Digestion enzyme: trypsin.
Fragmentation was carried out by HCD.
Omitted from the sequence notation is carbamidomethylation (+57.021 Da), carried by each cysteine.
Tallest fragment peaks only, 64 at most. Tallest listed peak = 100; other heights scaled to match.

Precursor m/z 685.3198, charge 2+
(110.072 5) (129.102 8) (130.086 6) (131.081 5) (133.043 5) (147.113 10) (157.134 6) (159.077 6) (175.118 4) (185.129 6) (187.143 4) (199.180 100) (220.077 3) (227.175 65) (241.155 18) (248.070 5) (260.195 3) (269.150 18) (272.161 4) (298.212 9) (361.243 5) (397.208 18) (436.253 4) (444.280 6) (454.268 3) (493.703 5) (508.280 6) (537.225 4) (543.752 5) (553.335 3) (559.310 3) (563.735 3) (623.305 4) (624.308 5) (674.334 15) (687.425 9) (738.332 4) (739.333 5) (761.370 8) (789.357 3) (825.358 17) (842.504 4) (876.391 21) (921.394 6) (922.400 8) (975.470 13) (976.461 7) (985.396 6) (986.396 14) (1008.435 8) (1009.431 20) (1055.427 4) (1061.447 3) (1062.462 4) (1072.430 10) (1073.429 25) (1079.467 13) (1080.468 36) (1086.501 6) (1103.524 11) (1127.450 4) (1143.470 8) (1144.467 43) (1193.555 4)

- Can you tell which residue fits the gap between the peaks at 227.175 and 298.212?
  Spacing 71.037 -> alanine (A), residue mass 71.037.

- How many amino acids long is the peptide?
  Residue count: 12.

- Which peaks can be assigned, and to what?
    147.113 y1
  260.195 y2
  361.243 y3
  508.280 y4
  623.305 y5
  738.332 y6
  825.358 y7
  985.396 y8
  1072.430 y9
  1143.470 y10
  227.175 b2
  298.212 b3
  129.102 y1-H2O
  130.086 y1-NH3
  444.280 y4-CH4SO
  559.310 y5-CH4SO
  674.334 y6-CH4SO
  761.370 y7-CH4SO
  921.394 y8-CH4SO
  1008.435 y9-CH4SO
  1079.467 y10-CH4SO
  199.180 a2
  272.161 int(LAS)
  133.043 Imm-C(cam)

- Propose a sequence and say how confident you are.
  LLASCSDDM[+15.9949]TLK
Confidence: very strong
Next best: nothing close